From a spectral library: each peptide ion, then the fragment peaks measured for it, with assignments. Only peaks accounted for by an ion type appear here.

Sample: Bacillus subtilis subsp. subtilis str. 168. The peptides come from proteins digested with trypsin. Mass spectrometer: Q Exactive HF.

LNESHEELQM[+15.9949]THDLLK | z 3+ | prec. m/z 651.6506
```text
mz[101.071]=159 "Imm-Q"
mz[110.072]=341 "Imm-H"
mz[129.102]=1000 "y1-H2O"
mz[130.086]=400 "y1-NH3"
mz[147.113]=485 "y1"
mz[211.108]=191 "b2-NH3"
mz[228.134]=461 "b2"
mz[260.196]=141 "y2"
mz[373.281]=153 "y3"
mz[613.955]=168 "y15+++"
mz[625.367]=149 "y5"
mz[630.317]=240 "precursor-CH4SO+++"
mz[630.653]=437 "precursor-CH4SO+++ M+1"
mz[645.978]=192 "precursor-NH3+++"
mz[755.371]=104 "y12++"
mz[798.886]=111 "y13++"
mz[799.388]=128 "y13++ M+1"
mz[839.350]=146 "b7"
mz[863.406]=217 "y14++"
```
Chance of being right: 0.99

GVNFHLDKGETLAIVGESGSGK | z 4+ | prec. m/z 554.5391
```text
mz[102.055]=61 "Imm-E"
mz[110.072]=92 "Imm-H"
mz[120.081]=272 "Imm-F"
mz[129.102]=340 "a2"
mz[147.113]=89 "y1"
mz[157.097]=106 "b2"
mz[159.076]=112 "int(GE-CO)"
mz[187.071]=107 "int(GE)"
mz[187.144]=141 "int(TL-CO)"
mz[204.134]=111 "y2"
mz[215.139]=68 "int(TL)"
mz[271.140]=70 "b3"
mz[274.118]=85 "y6-NH3++"
mz[291.166]=97 "y3"
mz[348.188]=112 "y4"
mz[360.680]=157 "y8++"
mz[435.220]=368 "y5"
mz[564.262]=127 "y6"
mz[603.274]=65 "y7-H2O"
mz[621.284]=1000 "y7"
mz[656.337]=95 "b12++"
mz[682.851]=128 "b13-H2O++"
mz[691.857]=555 "b13++"
mz[720.352]=284 "y8"
mz[748.399]=329 "b14++"
```
Chance of being right: 0.99

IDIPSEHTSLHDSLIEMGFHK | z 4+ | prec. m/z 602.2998
```text
mz[102.055]=64 "Imm-E"
mz[110.072]=468 "Imm-H"
mz[120.081]=123 "Imm-F"
mz[129.102]=63 "y1-H2O"
mz[130.086]=64 "y1-NH3"
mz[147.113]=86 "y1"
mz[201.123]=650 "a2"
mz[229.118]=626 "b2"
mz[266.161]=79 "y2-H2O"
mz[284.171]=191 "y2"
mz[342.202]=112 "b3"
mz[488.261]=77 "y4"
mz[588.786]=75 "y10++"
mz[619.301]=79 "y5"
mz[656.648]=61 "y17+++"
mz[688.998]=1000 "y18+++"
mz[726.693]=307 "y19+++"
mz[748.344]=113 "y6"
mz[765.036]=212 "y20+++"
mz[807.899]=65 "y14++"
mz[861.428]=84 "y7"
mz[876.427]=57 "y15++"
mz[974.511]=66 "y8"
mz[1032.993]=82 "y18++"
mz[1033.497]=132 "y18++ M+1"
```
Chance of being right: 0.99